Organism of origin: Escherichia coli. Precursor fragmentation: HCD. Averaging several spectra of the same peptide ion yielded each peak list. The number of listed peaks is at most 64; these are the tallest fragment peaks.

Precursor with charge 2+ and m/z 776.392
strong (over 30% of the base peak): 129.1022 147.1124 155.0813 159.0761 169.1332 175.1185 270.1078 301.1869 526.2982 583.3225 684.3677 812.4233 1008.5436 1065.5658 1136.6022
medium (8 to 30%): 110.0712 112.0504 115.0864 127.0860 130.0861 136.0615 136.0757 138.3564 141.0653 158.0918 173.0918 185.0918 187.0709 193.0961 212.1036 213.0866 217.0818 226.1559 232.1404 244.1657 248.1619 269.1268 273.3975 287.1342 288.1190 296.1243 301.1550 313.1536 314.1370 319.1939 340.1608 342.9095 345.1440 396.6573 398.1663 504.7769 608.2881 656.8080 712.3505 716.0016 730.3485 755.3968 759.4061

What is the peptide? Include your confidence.
1) GETGAAGPVGATGPQGPK | 0.99

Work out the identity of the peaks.
127.09,GP-CO internal
129.10,y1-H2O
130.09,y1-NH3
147.11,y1
155.08,GP internal
159.08,a2
173.09,AT internal
187.07,b2
226.16,y2-H2O
244.17,y2
270.11,b3-H2O
287.13,GATG internal
288.12,b3
301.16,TGAA internal
301.19,y3
340.16,GPQG internal
345.14,b4
398.17,b5-H2O
504.78,y11 2+
526.30,y5
583.32,y6
684.37,y7
755.40,y8
812.42,y9
1008.54,y11
1065.57,y12
1136.60,y13